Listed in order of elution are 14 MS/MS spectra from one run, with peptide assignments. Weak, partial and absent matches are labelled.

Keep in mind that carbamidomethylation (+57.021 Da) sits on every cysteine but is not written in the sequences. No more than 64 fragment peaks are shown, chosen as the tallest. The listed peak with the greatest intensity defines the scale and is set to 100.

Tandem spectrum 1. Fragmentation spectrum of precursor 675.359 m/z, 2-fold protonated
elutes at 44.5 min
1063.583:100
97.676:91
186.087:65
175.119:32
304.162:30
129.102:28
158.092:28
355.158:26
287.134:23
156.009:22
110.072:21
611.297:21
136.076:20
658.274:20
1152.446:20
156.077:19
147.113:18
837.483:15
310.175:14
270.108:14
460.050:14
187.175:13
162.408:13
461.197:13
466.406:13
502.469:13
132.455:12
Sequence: NATPEQIKSAYK
ID confidence: 90%
Modifications: none
Cleavages seen: 5 of 11
Annotation:
  129.102 y1-H2O
  136.076 imm(Y)
  147.113 y1
  158.092 a2
  186.087 b2
  270.108 b3-NH3
  287.134 b3
  310.175 y2
  355.158 internal PEQ
  837.483 y7
  1063.583 y9

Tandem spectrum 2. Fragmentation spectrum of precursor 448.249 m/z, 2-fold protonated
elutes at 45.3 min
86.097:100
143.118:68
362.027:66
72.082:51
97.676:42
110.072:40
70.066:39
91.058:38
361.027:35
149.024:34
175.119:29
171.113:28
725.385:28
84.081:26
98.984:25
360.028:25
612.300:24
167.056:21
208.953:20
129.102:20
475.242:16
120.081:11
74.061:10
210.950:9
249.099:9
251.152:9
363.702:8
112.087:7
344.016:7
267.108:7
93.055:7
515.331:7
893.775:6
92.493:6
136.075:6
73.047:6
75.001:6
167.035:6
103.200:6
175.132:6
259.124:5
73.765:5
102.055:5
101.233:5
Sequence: AVLHNWR
ID confidence: 95%
Modifications: none
Cleavages seen: 4 of 6
Annotation:
  72.082 imm(V)
  86.097 imm(L/I)
  110.072 imm(H)
  112.087 imm(R-NH3)
  143.118 a2
  171.113 b2
  175.119 y1
  251.152 internal LH
  475.242 y3
  612.300 y4
  725.385 y5

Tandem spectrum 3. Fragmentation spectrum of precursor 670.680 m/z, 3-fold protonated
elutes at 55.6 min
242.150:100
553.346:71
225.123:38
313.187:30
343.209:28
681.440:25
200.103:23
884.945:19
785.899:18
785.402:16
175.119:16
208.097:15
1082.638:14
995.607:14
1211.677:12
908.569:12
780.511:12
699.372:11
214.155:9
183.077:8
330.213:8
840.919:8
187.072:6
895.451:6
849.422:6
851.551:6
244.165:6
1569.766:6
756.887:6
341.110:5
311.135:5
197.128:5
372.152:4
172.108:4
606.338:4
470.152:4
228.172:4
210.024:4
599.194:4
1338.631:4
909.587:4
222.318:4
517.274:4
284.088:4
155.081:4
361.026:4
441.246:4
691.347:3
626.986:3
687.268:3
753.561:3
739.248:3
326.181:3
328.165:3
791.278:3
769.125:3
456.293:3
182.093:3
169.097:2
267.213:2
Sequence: LQAQGDGEESSGAVKPLPAR
ID confidence: 99%
Modifications: none
Cleavages seen: 16 of 19
Annotation:
  169.097 internal PA
  172.108 y3^2
  175.119 y1
  187.072 internal GE
  200.103 internal QA
  214.155 a2
  225.123 b2-NH3
  228.172 internal VK
  242.150 b2
  313.187 b3
  326.181 y3-NH3
  343.209 y3
  372.152 internal AQGD
  441.246 b4
  456.293 y4
  553.346 y5
  606.338 y12^2
  681.440 y6
  699.372 y14^2
  756.887 y15^2
  780.511 y7
  785.402 y16^2
  785.899 y16^2 isotope
  840.919 y17-NH3^2
  849.422 y17^2
  851.551 y8
  884.945 y18^2
  908.569 y9
  995.607 y10
  1082.638 y11
  1211.677 y12

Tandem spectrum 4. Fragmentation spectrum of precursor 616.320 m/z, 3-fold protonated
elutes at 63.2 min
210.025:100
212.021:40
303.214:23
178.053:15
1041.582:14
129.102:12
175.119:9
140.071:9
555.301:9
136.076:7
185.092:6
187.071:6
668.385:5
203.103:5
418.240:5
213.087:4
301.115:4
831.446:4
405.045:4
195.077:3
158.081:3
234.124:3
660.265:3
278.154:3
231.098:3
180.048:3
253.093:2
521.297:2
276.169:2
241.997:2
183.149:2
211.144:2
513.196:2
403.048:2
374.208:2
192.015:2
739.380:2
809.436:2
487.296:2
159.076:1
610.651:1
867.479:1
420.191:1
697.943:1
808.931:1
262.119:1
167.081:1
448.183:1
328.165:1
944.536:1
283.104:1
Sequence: ETGENFKPLYLHDKR
ID confidence: 99%
Modifications: none
Cleavages seen: 9 of 14
Annotation:
  136.076 imm(Y)
  175.119 y1
  203.103 a2
  213.087 b2-H2O
  231.098 b2
  278.154 y4^2
  283.104 internal GEN-H2O
  301.115 internal GEN
  303.214 y2
  374.208 internal PLY
  418.240 y3
  448.183 internal GENF
  487.296 internal PLYL
  513.196 b5-H2O
  521.297 y8^2
  555.301 y4
  610.651 precursor-NH3^3
  660.265 b6-H2O
  668.385 y5
  739.380 internal PLYLHD
  808.931 y13^2
  809.436 y13^2 isotope
  831.446 y6
  944.536 y7
  1041.582 y8

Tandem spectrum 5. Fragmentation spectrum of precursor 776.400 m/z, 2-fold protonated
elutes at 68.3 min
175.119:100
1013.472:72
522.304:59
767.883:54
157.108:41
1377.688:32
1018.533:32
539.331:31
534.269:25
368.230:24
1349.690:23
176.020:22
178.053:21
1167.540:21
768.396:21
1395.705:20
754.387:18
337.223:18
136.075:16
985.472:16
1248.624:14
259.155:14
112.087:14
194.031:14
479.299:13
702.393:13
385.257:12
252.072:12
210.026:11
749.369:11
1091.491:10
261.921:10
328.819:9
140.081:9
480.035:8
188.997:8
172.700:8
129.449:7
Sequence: RFTESQTYPGPIR
ID confidence: 99%
Modifications: none
Cleavages seen: 8 of 12
Annotation:
  112.087 imm(R-NH3)
  136.075 imm(Y)
  157.108 y1-H2O
  175.119 y1
  368.230 y3-NH3
  385.257 y3
  522.304 y5-NH3
  534.269 b4
  539.331 y5
  702.393 y6
  749.369 b6
  767.883 precursor-NH3^2
  985.472 a8
  1013.472 b8
  1018.533 y9
  1167.540 b10
  1248.624 y11
  1349.690 a12
  1377.688 b12
  1395.705 y12

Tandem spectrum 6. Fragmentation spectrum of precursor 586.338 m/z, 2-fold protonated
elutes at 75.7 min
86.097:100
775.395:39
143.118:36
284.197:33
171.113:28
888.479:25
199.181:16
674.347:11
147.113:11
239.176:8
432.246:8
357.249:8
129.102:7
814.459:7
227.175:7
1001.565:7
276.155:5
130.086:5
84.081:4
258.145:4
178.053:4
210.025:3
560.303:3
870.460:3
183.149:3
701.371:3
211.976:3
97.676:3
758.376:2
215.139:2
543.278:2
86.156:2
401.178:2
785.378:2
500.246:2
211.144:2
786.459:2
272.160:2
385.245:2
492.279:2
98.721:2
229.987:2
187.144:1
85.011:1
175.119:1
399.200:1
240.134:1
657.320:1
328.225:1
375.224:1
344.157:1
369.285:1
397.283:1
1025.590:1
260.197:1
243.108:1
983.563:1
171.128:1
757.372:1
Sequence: GLLLTNQGVEK
ID confidence: 99%
Modifications: none
Cleavages seen: 9 of 10
Annotation:
  84.081 imm(K-NH3)
  86.097 imm(L/I)
  129.102 y1-H2O
  130.086 y1-NH3
  143.118 a2
  147.113 y1
  171.113 b2
  187.144 internal LT-CO
  199.181 internal LL-CO
  215.139 internal LT
  227.175 internal LL
  243.108 internal NQ
  258.145 y2-H2O
  276.155 y2
  284.197 b3
  328.225 internal LLT
  344.157 internal TNQ
  369.285 a4
  375.224 y3
  397.283 b4
  399.200 internal NQGV
  401.178 internal TNQG
  432.246 y4
  492.279 y9-H2O^2
  543.278 y5-NH3
  560.303 y5
  657.320 y6-NH3
  674.347 y6
  775.395 y7
  870.460 y8-H2O
  888.479 y8
  1001.565 y9

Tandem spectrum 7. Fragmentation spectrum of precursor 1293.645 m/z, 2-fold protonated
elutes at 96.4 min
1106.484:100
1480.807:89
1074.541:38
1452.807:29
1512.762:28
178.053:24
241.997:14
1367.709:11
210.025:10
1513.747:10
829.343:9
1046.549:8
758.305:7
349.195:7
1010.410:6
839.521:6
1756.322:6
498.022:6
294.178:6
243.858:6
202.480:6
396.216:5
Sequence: EGRPHGAQQLPPVIPPSSMEEAMK
ID confidence: 60%
Annotation:
  349.195 y3
  1046.549 a10
  1074.541 b10
  1106.484 y10
  1367.709 b13
  1452.807 a14
  1480.807 b14
  1512.762 y14

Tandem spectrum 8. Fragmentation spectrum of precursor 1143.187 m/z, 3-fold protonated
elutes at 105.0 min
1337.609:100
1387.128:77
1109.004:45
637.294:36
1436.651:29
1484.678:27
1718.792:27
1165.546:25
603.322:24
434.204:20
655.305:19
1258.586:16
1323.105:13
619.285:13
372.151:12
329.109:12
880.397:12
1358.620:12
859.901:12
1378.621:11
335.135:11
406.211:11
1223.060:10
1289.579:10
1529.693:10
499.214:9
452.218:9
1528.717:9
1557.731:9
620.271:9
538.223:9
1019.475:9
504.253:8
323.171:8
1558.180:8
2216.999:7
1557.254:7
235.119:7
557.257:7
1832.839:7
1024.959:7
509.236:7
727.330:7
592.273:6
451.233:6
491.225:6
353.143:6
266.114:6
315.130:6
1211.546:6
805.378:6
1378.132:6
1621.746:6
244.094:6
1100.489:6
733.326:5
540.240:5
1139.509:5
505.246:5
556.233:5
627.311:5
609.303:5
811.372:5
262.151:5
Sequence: ADQGPSVGAEADLPASENPHFPTGNYSDVNQSR
ID confidence: 99%
Modifications: none
Cleavages seen: 21 of 32
Annotation:
  235.119 internal PH
  244.094 internal DQ
  262.151 y2
  315.130 b3
  335.135 internal GNY
  372.151 b4
  499.214 internal PASEN
  504.253 y4
  538.223 b6-H2O
  556.233 b6
  603.322 y5
  620.271 internal PTGNYS
  627.311 a7
  637.294 b7-H2O
  655.305 b7
  805.378 y7
  811.372 y14^2
  859.901 y15^2
  1024.959 y18^2
  1100.489 y20-NH3^2
  1109.004 y20^2
  1139.509 y10
  1165.546 y21^2
  1211.546 b13
  1223.060 y22^2
  1258.586 y23^2
  1323.105 y24^2
  1337.609 y12
  1358.620 y25^2
  1378.132 y26-H2O^2
  1378.621 y26-NH3^2
  1387.128 y26^2
  1436.651 y27^2
  1484.678 y13
  1528.717 y29^2
  1621.746 y14
  1718.792 y15
  1832.839 y16
  2216.999 y20

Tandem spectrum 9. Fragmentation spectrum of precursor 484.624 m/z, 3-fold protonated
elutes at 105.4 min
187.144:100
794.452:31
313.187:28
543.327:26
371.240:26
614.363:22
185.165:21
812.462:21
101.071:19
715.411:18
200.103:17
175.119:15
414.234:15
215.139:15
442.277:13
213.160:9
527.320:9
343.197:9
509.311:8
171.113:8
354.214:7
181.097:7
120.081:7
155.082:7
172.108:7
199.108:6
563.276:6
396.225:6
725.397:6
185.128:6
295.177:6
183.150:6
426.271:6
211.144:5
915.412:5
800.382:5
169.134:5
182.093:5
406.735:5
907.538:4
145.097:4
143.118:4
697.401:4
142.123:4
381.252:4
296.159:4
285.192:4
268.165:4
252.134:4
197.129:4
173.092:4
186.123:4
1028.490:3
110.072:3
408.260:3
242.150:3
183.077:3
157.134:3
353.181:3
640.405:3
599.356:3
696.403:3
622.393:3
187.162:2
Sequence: TIQALLPTATAPVR
ID confidence: 99%
Modifications: none
Cleavages seen: 11 of 13
Annotation:
  101.071 imm(Q)
  145.097 internal TA-CO
  155.082 internal TA-H2O
  157.134 internal AL-CO
  171.113 internal PT-CO
  172.108 internal QA-CO
  173.092 internal TA
  175.119 y1
  181.097 internal PT-H2O
  183.150 internal LP-CO
  185.128 internal AL
  186.123 y3^2
  187.144 a2
  197.129 b2-H2O
  199.108 internal PT
  200.103 internal QA
  211.144 internal LP
  215.139 b2
  242.150 internal IQ
  268.165 internal APV
  313.187 internal IQA
  343.197 b3
  354.214 y3-NH3
  371.240 y3
  396.225 b4-H2O
  406.735 y8^2
  414.234 b4
  426.271 internal IQAL
  442.277 y4
  509.311 b5-H2O
  527.320 b5
  543.327 y5
  614.363 y6
  622.393 b6-H2O
  640.405 b6
  697.401 y7-H2O
  715.411 y7
  794.452 y8-H2O
  812.462 y8
  907.538 y9-H2O

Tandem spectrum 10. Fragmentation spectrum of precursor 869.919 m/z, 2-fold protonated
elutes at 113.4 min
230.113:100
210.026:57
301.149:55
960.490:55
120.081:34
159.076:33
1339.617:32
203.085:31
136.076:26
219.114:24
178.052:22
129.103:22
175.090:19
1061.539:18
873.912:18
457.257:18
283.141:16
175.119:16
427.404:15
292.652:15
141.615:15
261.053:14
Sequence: SAAAVDYTPTYFAAYK
ID confidence: 90%
Modifications: none
Cleavages seen: 6 of 15
Annotation:
  120.081 imm(F)
  129.103 y1-H2O
  136.076 imm(Y)
  159.076 b2
  219.114 internal FA
  230.113 b3
  283.141 b4-H2O
  301.149 b4
  960.490 y8
  1061.539 y9
  1339.617 y11

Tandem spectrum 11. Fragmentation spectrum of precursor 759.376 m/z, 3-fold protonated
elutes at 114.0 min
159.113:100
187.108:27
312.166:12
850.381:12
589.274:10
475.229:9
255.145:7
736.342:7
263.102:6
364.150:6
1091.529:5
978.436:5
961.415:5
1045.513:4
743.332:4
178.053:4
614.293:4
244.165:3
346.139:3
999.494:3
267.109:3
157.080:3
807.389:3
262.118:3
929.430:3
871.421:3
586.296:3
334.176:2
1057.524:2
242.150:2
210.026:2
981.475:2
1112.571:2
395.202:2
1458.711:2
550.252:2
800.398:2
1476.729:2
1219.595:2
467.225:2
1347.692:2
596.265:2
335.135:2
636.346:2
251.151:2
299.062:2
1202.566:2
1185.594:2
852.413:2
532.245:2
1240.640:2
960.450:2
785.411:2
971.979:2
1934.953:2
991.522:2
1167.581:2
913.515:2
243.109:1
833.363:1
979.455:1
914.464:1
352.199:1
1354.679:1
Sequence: SVFDTLHEKQLQNFNYGVH
ID confidence: 99%
Modifications: none
Cleavages seen: 16 of 18
Annotation:
  159.113 a2
  187.108 b2
  242.150 internal QL
  243.109 internal QN
  251.151 internal LH
  255.145 y2
  262.118 internal NF
  263.102 internal FD
  267.109 internal HE
  312.166 y3
  334.176 b3
  335.135 internal NYG
  346.139 internal FDT-H2O
  352.199 internal TLH
  364.150 internal FDT
  395.202 internal HEK
  467.225 internal DTLH
  475.229 y4
  532.245 b5-H2O
  550.252 b5
  589.274 y5
  736.342 y6
  800.398 b7
  807.389 y13^2
  833.363 y7-NH3
  850.381 y7
  914.464 y15^2
  929.430 b8
  961.415 y8-NH3
  971.979 y16^2
  978.436 y8
  1045.513 y17^2
  1057.524 b9
  1091.529 y9
  1167.581 b10-H2O
  1185.594 b10
  1202.566 y10-NH3
  1219.595 y10
  1347.692 y11
  1458.711 y12-H2O
  1476.729 y12

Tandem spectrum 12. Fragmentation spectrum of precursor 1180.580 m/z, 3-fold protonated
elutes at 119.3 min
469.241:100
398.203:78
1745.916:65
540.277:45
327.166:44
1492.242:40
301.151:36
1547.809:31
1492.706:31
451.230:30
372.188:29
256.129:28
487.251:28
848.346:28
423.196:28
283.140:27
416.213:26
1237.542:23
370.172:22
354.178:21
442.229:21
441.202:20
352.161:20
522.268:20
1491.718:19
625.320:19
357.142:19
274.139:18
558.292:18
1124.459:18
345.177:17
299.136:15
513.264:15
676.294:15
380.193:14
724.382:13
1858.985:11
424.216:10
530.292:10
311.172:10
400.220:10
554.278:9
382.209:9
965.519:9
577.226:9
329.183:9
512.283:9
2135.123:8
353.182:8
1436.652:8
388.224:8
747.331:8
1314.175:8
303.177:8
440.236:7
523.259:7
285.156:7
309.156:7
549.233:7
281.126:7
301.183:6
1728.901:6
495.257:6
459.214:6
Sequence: SVSAAAAPGSDGYVGDFEIPTPPMKEQLVANHQR
ID confidence: 90%
Modifications: none
Cleavages seen: 15 of 33
Annotation:
  256.129 b3-H2O
  274.139 b3
  285.156 internal VAN
  301.151 internal SAAA
  303.177 y2
  311.172 internal AAAP
  327.166 b4-H2O
  329.183 internal VSAA
  345.177 b4
  354.178 y6-NH3^2
  357.142 internal PGSD
  398.203 b5-H2O
  416.213 b5
  440.236 y3
  469.241 b6-H2O
  487.251 b6
  530.292 a7
  540.277 b7-H2O
  554.278 y4
  558.292 b7
  577.226 internal PGSDGY
  625.320 y5
  724.382 y6
  965.519 y8
  1491.718 y27^2
  1547.809 y13
  1728.901 y15-NH3
  1745.916 y15
  1858.985 y16
  2135.123 y18

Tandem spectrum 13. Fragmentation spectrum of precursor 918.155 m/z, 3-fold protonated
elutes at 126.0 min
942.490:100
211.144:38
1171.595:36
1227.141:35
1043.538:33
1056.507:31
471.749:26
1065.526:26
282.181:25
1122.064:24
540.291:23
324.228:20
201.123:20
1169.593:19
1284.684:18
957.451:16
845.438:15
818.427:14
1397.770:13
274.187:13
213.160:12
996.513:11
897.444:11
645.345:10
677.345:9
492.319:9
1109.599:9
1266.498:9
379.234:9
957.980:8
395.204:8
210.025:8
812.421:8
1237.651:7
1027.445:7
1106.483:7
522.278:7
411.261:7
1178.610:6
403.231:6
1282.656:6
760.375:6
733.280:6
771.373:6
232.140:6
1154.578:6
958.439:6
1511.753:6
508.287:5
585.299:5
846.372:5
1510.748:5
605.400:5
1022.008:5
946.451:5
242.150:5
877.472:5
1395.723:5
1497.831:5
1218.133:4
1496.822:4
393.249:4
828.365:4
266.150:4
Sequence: LSVPLLSECAGEVLIQTPPAHHEVR
ID confidence: 99%
Modifications: only the fixed ones
Cleavages seen: 18 of 24
Annotation:
  201.123 b2
  211.144 internal PL
  213.160 internal VL
  242.150 internal IQ
  266.150 internal PPA
  274.187 y2
  282.181 b3-H2O
  324.228 internal PLL
  379.234 b4-H2O
  403.231 y3
  411.261 internal PLLS
  471.749 y8^2
  492.319 b5-H2O
  522.278 y9^2
  540.291 y4
  605.400 b6-H2O
  677.345 y5
  818.427 y22^3
  845.438 y7
  877.472 y16^2
  942.490 y8
  1022.008 y18^2
  1043.538 y9
  1056.507 y19-H2O^2
  1065.526 y19^2
  1122.064 y20^2
  1154.578 y10-NH3
  1169.593 y21-H2O^2
  1171.595 y10
  1178.610 y21^2
  1218.133 y22-H2O^2
  1227.141 y22^2
  1284.684 y11
  1397.770 y12
  1496.822 y13
  1497.831 y13 isotope

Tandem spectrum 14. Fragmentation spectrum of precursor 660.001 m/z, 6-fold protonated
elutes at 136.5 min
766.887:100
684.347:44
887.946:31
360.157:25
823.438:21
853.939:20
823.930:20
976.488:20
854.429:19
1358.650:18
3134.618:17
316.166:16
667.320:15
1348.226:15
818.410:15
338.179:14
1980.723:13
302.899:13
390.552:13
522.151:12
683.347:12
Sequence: MLPPIRDPSKPDATMASAAMVELPAFFTERPPWER
ID confidence: 60%
Annotation:
  316.166 internal PAF
  360.157 internal MVE
  667.320 y5-NH3
  684.347 y5
  766.887 y12^2
  823.438 b7
  887.946 y14^2

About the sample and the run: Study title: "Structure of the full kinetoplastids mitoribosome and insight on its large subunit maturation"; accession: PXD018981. Species listed for the study: Leishmania tarentolae and Trypanosoma cruzi cruzi. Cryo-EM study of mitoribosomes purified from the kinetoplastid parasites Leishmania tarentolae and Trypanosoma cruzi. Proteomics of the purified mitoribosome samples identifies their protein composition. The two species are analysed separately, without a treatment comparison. Proteins were digested with trypsin. Precursors were fragmented using HCD; instrument: Q Exactive.